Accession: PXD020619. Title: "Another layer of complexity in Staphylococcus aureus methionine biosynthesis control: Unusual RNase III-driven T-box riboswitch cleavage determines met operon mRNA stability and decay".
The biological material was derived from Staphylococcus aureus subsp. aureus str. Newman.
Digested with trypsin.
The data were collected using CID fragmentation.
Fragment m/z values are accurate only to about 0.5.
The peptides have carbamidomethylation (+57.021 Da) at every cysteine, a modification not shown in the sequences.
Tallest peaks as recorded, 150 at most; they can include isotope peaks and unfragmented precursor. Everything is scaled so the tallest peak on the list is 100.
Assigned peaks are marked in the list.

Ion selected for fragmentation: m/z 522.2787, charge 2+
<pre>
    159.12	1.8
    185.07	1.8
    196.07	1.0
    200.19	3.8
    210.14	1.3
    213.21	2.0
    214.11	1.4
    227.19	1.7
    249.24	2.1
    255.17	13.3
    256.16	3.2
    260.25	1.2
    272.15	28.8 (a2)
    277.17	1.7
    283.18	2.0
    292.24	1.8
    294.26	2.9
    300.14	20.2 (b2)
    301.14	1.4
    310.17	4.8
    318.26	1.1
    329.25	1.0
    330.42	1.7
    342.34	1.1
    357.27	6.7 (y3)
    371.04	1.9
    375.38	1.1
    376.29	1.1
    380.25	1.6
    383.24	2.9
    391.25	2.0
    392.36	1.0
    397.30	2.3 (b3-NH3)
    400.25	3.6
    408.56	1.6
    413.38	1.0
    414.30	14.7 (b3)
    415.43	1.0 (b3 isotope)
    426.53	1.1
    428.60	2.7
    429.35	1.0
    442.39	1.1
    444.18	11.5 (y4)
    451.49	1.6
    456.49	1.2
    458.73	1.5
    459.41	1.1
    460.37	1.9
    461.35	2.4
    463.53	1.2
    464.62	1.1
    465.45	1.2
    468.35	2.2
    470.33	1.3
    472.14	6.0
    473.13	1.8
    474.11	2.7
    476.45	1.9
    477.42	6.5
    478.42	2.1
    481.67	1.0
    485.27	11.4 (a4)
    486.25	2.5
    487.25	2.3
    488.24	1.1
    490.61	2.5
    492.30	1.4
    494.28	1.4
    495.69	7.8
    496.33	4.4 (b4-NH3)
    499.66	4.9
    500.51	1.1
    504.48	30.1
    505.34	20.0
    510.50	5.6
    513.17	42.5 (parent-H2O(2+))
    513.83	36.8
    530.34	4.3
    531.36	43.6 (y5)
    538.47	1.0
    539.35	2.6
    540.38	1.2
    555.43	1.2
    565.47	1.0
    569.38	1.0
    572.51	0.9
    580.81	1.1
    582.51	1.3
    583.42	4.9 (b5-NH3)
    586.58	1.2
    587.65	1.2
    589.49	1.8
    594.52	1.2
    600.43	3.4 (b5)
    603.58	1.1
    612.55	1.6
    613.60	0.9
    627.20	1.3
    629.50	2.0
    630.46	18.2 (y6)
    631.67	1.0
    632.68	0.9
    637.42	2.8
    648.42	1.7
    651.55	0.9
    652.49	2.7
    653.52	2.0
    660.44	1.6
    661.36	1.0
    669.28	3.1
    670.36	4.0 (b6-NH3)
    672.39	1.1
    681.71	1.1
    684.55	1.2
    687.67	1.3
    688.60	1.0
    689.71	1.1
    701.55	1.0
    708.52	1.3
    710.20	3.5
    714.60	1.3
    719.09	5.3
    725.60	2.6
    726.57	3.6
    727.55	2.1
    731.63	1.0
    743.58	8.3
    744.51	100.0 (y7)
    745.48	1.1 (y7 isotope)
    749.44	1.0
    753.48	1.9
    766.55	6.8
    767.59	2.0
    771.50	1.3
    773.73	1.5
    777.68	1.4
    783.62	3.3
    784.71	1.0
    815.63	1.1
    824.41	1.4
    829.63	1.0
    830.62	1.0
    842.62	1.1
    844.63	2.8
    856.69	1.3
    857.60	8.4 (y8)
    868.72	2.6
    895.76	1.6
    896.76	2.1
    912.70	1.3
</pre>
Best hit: WLNVSSTAR(+10.01) [99%]
Modifications: a heavy SILAC label on R9
Molecular formula: C39[13C]6H72N10[15N]4O14
Monoisotopic mass: 1042.5435 Da
Precursor error: -0.6 ppm
Matched intensity: 48%
Protein: Probable cysteine desulfurase (csd, P63518)
Species: Staphylococcus aureus
Residues the ladder does not order: T7-R9